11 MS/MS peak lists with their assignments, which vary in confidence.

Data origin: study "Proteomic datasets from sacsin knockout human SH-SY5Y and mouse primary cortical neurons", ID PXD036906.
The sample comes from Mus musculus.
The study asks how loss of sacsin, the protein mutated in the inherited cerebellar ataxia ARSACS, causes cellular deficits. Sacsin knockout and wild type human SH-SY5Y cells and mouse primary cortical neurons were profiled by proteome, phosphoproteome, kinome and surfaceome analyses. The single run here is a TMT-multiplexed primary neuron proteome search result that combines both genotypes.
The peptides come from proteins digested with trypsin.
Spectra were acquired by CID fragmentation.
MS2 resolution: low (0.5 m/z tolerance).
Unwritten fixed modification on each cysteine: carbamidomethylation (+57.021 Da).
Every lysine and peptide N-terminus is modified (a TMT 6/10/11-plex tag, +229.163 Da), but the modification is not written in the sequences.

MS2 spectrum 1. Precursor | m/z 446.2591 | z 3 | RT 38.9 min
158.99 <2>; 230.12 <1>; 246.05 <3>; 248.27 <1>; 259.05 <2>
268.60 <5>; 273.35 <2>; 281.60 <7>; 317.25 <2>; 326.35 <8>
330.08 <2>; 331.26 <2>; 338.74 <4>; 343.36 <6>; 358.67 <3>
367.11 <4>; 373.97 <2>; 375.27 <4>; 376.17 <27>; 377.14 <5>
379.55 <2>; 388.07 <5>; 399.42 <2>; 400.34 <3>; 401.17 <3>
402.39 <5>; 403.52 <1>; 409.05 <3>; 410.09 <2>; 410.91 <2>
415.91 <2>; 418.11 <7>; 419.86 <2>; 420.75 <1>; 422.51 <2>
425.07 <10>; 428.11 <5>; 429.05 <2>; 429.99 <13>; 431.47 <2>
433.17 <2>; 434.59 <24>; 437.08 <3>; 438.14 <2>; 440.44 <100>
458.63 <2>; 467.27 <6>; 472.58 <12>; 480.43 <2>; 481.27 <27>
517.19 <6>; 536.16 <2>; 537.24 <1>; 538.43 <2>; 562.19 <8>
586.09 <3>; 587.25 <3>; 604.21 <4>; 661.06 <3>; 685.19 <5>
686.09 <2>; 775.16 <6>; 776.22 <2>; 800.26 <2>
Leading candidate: TSVSGNWK (confidence 99%)
Fragment assignments: y4^2 = 367.11; y1 = 376.17; y1 iso1 = 377.14; b6^2 = 388.07; b2 = 418.11; precursor-18^3 = 440.44; b7-18^2 or b7-17^2 = 472.58; b7^2 = 481.27; b3 = 517.19; y2 = 562.19; b4 = 604.21

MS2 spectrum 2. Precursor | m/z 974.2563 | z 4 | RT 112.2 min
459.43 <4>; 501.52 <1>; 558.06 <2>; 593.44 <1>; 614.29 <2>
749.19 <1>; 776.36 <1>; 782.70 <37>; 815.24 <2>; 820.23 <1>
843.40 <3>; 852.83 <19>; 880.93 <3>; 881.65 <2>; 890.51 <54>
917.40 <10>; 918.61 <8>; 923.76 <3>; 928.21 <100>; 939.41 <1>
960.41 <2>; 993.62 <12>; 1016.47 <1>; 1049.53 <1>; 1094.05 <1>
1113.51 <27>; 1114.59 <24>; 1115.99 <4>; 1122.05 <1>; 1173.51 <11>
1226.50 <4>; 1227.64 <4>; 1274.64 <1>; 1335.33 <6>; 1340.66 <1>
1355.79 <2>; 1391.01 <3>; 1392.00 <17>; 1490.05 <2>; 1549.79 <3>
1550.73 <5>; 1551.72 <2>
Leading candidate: VSQAASDLLAYCEAHVREDPLIIPVPASENPFR (confidence 90%)
Fragment assignments: y8^2 = 459.43; b19^3 = 782.70; b21^3 = 852.83; b22^3 = 890.51; y8 = 917.40; b23^3 = 928.21; b24^3 = 960.41; b25^3 = 993.62; y9 = 1016.47; y10 = 1113.51; b18^2 = 1115.99; b19^2 = 1173.51; y11 = 1226.50; y11 iso1 = 1227.64; y14 = 1549.79

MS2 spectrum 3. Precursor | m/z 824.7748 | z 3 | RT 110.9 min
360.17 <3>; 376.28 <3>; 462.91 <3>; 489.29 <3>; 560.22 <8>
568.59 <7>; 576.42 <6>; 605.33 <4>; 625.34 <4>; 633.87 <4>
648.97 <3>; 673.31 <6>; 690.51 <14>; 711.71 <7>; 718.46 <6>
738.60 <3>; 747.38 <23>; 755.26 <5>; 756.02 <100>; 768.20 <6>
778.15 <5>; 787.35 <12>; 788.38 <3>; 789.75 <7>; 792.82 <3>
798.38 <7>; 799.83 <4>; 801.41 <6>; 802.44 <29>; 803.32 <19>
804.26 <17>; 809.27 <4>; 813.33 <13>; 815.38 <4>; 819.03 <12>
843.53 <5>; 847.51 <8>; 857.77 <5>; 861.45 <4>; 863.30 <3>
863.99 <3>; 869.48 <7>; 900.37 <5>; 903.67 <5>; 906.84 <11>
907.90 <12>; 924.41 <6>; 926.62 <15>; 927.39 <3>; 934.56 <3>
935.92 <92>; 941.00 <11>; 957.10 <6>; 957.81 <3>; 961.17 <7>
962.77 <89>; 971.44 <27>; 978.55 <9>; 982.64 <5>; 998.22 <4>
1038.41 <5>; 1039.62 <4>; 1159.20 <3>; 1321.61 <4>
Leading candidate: YIVIEDPFDLNHNLGAGLSR (confidence 99%)
Fragment assignments: y6 = 560.22; y11^2 = 576.42; b3 = 605.33; y12^2 = 633.87; y7 = 673.31; a4 = 690.51; b4 = 718.46; y14-17^2 or y14-18^2 = 747.38; y14^2 = 756.02; y8 = 787.35; y8 iso1 = 788.38; y15^2 = 813.33; precursor-18^3 = 819.03; b12^2 = 843.53; b5 = 847.51; y9 = 924.41; b14^2 = 957.10; b6 = 962.77; y10 = 1038.41; b9 = 1321.61

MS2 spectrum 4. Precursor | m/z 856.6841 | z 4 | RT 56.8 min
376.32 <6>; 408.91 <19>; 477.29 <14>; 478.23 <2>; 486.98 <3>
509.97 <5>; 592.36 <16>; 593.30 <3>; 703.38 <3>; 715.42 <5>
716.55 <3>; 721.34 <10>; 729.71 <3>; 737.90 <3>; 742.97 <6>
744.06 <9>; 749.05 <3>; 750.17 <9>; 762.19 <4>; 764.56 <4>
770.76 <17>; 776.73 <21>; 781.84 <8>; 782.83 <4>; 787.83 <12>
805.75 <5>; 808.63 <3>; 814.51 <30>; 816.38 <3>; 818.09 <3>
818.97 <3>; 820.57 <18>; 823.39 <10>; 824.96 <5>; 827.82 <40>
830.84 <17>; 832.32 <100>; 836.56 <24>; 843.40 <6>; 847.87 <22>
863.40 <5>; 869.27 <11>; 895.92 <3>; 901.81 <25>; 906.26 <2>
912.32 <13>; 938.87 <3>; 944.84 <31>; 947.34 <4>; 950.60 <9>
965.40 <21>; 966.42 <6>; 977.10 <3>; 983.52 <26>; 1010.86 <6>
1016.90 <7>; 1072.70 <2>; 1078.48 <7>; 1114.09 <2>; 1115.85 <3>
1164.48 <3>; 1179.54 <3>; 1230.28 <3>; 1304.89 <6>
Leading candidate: KNDGVKES[Phospho]SESTNTTIEDEDTK (confidence 35%) / KNDGVKESSES[Phospho]TNTTIEDEDTK (confidence 25%) / KNDGVKESSEST[Phospho]NTTIEDEDTK (confidence 15%) / KNDGVKESS[Phospho]ESTNTTIEDEDTK (confidence 15%)
Positional isomers that this scan does not fully resolve.
Fragment assignments for the first candidate: y1 = 376.32; b3^2 = 408.91; y2 = 477.29; y2 iso1 = 478.23; y3 = 592.36; y3 iso1 = 593.30; y4-18 = 703.38; y4 = 721.34; b8-98^2 = 764.56; b3 = 816.38; b16^3 = 820.57; precursor-98^4 = 832.32; y5 = 836.56; b18^3 = 901.81; b19^3 = 944.84; y6-18 = 947.34; b20-98^3 = 950.60; y6 = 965.40; y15^2 = 983.52; b13^2 = 1072.70; y7 = 1078.48; y8 = 1179.54; b16^2 = 1230.28

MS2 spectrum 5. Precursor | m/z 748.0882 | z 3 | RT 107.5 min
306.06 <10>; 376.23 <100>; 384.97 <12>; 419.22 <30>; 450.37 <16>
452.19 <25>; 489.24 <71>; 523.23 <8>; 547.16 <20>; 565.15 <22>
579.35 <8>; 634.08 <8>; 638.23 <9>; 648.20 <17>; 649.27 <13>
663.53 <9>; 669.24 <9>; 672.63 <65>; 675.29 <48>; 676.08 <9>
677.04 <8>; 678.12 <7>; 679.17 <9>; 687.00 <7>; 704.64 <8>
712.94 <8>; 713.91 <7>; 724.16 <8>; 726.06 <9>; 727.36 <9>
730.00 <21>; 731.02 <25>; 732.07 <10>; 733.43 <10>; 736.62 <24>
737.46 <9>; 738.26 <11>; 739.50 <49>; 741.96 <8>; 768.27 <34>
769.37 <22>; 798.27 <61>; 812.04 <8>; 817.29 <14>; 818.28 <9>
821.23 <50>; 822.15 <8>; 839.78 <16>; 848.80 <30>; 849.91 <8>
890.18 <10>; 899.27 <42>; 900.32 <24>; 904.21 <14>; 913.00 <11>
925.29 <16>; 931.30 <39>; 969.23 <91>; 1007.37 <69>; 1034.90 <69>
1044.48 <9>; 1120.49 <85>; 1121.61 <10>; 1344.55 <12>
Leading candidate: VGGILVMPIEDQLTQIMR (confidence 90%)
Fragment assignments: y2 = 306.06; y3 = 419.22; y4 = 547.16; y5 = 648.20; b5 = 669.24; y11^2 = 672.63; y12^2 = 738.26; b6 = 768.27; b13^2 = 798.27; b14^2 = 848.80; b7 = 899.27; b16^2 = 969.23; b17^2 = 1034.90

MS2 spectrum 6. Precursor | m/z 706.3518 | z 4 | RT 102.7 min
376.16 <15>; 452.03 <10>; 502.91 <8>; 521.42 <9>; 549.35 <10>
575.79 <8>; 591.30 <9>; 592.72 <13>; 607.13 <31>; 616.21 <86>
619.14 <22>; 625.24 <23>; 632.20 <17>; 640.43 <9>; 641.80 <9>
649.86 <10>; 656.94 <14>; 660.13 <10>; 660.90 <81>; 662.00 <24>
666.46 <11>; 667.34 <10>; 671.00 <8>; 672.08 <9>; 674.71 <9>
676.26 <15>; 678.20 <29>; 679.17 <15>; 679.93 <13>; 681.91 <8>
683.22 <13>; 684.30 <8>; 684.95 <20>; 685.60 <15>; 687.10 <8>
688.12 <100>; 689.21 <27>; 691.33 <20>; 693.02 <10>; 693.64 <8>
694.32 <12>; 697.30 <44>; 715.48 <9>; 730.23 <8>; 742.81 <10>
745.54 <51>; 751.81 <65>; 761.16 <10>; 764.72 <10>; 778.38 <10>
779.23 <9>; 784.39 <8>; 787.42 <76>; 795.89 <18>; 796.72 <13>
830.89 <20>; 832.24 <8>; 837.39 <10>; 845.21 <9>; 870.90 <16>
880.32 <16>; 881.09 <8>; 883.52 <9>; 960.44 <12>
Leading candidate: LNEDMACSVAGITSDANVLTNELR (confidence 90%)
Fragment assignments: y5 = 632.20; y6 = 745.54; y14^2 = 751.81; y15^2 = 787.42; y18^2 = 960.44

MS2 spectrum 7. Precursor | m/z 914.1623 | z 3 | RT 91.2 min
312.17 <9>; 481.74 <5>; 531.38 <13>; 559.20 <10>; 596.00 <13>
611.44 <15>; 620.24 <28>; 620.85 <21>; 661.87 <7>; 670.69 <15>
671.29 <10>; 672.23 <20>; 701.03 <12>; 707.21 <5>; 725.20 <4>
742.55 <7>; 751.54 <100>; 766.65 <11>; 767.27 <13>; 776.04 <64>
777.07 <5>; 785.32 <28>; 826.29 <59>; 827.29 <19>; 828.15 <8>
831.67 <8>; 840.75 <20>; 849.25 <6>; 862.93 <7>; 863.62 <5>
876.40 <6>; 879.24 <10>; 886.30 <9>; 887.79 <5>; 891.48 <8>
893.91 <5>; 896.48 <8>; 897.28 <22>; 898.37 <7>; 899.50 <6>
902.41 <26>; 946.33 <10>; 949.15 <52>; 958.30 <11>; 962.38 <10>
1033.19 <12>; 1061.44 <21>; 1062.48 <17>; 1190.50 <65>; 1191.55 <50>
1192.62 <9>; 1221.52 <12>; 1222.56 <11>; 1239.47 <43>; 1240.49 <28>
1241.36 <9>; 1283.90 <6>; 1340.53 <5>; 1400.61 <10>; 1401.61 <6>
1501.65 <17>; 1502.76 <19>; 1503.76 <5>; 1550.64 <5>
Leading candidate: FLETELVEPLTPSGTAPNQAQLR (confidence 90%)
Fragment assignments: b6^2 = 481.74; b7^2 = 531.38; y12^2 = 620.24; y13-18^2 = 661.87; y13^2 = 670.69; b11^2 = 751.54; y15-17^2 or y15-18^2 = 767.27; y15^2 = 776.04; y7 = 826.29; y7 iso1 = 827.29; y16^2 = 840.75; b5 = 849.25; b14-18^2 = 862.93; y8-18 = 879.24; y8 = 897.28; y8 iso1 = 898.37; y18^2 = 946.33; b16-18^2 = 949.15; b16^2 = 958.30; b6 = 962.38; b7 or y20^2 = 1061.44; b8 = 1190.50; b8 iso1 = 1191.55; y12-18 = 1221.52; y12-18 iso1 = 1222.56; y12 = 1239.47; y12 iso1 = 1240.49; y13 = 1340.53; b10 = 1400.61; b10 iso1 = 1401.61; b11 = 1501.65; b11 iso1 = 1502.76; y15 = 1550.64

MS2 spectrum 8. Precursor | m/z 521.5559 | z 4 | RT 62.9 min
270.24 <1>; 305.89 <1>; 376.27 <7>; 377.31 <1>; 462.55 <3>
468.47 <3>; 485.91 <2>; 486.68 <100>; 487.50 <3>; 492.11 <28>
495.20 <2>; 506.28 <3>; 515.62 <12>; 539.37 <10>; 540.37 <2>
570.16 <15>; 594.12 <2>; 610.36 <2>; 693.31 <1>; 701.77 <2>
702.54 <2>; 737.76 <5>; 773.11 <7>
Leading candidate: KNSVVEASEAAYK (confidence 90%)
Fragment assignments: y1 = 376.27; y1 iso1 = 377.31; y2 = 539.37; y2 iso1 = 540.37; y3 = 610.36; b10^2 = 737.76; b11^2 = 773.11

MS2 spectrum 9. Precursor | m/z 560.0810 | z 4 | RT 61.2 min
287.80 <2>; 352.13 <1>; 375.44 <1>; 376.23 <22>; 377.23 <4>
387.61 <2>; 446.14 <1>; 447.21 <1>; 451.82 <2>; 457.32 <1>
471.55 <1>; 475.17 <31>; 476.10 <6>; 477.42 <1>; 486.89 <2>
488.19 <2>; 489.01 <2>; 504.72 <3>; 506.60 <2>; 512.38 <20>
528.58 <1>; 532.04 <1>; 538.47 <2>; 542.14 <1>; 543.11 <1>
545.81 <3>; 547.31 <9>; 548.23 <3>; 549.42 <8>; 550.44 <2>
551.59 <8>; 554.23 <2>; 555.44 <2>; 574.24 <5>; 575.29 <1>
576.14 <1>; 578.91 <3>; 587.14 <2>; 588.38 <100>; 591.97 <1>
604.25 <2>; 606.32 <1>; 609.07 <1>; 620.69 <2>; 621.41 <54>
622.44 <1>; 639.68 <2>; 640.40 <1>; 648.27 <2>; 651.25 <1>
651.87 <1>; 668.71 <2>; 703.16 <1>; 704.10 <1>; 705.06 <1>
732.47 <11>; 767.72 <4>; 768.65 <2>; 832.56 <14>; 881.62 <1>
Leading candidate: GNTALHIASLAGQAEVVK (confidence 99%)
Fragment assignments: y1 = 376.23; y1 iso1 = 377.23; y2 = 475.17; y2 iso1 = 476.10; y3 = 574.24; y3 iso1 = 575.29; b11^2 = 639.68; b13^2 = 732.47; b15^2 = 832.56

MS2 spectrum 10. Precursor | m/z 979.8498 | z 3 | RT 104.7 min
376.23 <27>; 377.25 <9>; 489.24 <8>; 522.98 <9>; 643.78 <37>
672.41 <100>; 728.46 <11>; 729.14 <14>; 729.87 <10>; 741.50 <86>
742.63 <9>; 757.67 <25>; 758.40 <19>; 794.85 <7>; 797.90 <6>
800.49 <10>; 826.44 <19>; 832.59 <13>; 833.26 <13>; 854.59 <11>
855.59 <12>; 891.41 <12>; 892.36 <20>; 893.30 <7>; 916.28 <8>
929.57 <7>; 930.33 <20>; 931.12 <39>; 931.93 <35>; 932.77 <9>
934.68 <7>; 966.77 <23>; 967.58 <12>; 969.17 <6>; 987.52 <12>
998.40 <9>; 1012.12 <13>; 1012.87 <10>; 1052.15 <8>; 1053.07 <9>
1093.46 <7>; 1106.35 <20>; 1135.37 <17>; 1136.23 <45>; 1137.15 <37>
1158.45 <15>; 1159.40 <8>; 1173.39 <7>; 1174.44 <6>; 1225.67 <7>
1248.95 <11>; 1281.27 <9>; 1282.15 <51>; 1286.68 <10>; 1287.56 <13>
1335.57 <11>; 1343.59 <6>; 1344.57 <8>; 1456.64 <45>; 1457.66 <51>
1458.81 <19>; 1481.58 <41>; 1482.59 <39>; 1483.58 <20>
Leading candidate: LMDLDVEQLGIPEQEYSCVIK (confidence 90%)
Fragment assignments: y1 = 376.23; y1 iso1 = 377.25; y2 = 489.24; b9^2 = 643.78; b10^2 = 672.41; b11^2 = 729.14; y10^2 = 741.50; y11^2 = 797.90; y12^2 = 826.44; b6 = 916.28; y6 = 998.40; b16^2 or y16-18^2 = 1052.15; b8 = 1173.39; b8 iso1 = 1174.44; b9 = 1286.68; b10 = 1343.59; b11 = 1456.64; b11 iso1 = 1457.66; y10 = 1481.58; y10 iso1 = 1482.59

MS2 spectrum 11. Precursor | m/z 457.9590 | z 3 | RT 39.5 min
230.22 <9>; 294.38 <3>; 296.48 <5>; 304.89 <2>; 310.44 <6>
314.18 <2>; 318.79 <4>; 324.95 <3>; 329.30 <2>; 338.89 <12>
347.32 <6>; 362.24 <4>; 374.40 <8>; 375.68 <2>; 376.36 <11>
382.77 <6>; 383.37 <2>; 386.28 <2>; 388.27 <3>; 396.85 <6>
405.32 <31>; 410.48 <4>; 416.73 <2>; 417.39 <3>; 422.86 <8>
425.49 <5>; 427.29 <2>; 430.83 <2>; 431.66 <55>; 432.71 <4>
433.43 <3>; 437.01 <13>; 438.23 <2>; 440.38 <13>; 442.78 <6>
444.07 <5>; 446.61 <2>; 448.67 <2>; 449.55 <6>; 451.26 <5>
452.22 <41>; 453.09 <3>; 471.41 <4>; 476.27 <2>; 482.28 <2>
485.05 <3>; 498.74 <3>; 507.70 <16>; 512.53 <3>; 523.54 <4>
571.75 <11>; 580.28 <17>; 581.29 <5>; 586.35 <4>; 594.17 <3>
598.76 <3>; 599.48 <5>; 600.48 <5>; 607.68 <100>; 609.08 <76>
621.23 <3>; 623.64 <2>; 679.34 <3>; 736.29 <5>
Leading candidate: RIHGVGFK (confidence 99%)
Fragment assignments: y1 = 376.36; precursor-18^3 = 452.22; a2 = 471.41; y3 = 580.28; y3 iso1 = 581.29; y4 = 679.34